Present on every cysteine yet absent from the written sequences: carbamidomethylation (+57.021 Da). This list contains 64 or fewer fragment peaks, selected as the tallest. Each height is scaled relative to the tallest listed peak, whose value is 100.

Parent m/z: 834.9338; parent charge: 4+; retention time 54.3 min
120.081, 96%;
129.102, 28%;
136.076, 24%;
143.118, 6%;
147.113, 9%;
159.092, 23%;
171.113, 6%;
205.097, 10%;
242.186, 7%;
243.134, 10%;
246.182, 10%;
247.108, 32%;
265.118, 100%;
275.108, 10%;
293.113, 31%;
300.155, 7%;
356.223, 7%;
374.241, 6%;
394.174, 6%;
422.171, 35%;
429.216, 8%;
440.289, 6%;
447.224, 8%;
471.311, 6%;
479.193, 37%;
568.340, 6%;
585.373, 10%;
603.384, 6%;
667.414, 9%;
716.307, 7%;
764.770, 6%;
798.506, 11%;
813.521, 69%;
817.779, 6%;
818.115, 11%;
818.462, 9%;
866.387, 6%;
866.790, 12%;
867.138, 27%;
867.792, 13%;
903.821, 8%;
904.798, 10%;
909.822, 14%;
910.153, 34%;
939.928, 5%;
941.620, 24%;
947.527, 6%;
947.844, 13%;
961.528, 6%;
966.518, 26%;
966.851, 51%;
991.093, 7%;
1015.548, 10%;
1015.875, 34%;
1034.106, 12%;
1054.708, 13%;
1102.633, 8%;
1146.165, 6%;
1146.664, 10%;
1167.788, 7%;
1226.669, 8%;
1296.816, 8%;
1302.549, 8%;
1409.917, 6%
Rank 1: EYFGLEFCSHSGNNVWLELLKPITKQVK
Match probability: 99%
Molecular formula: C154H234N38O43S
Monoisotopic mass: 3335.7013 Da
Precursor mass error: +1.4 ppm
Observed mass: 3335.706 Da
Stretches of unproven order: E1-Y2, S11-V15, P22-I23, T24-K25
Ion assignments: 265.118 -> a(2) | 120.081 -> immonium F | 813.521 -> y(7) | 966.851 -> y(25)+++ iso1 | 479.193 -> b(4)-H2O | 422.171 -> b(3)-H2O | 910.153 -> y(23)+++ iso1 | 1015.875 -> y(26)+++ iso1 | 293.113 -> b(2) | 129.102 -> y(1)-H2O | 966.518 -> y(25)+++ | 136.076 -> immonium Y | 941.620 -> y(8) | 159.092 -> immonium W | 909.822 -> y(23)+++ | 1054.708 -> y(9) | 866.790 -> y(22)+++ | 1034.106 -> y(18)++ | 818.115 -> y(21)+++ iso1 | 798.506 -> y(13)++ | 275.108 -> b(2)-H2O | 246.182 -> y(2) | 1146.664 -> y(20)++ iso1 | 1015.548 -> y(26)+++ | 585.373 -> y(5)-H2O | 243.134 -> int. LE | 205.097 -> int. FG | 667.414 -> int. PITKQV | 147.113 -> y(1) | 1102.633 -> y(19)++ | 447.224 -> int. FGLE | 429.216 -> int. WLE | 1296.816 -> y(11) | 242.186 -> int. LK | 300.155 -> int. GLE | 1167.788 -> y(10) | 143.118 -> int. GL-CO | 440.289 -> int. KPIT | 471.311 -> y(8)++ | 171.113 -> int. GL | 603.384 -> y(5) | 817.779 -> y(21)+++ | 1409.917 -> y(12) | 374.241 -> y(3) | 1146.165 -> y(20)++ | 947.527 -> y(24)+++

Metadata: The sample: run type: standard. Acquired with HCD fragmentation. Origin: chemical peptide synthesis.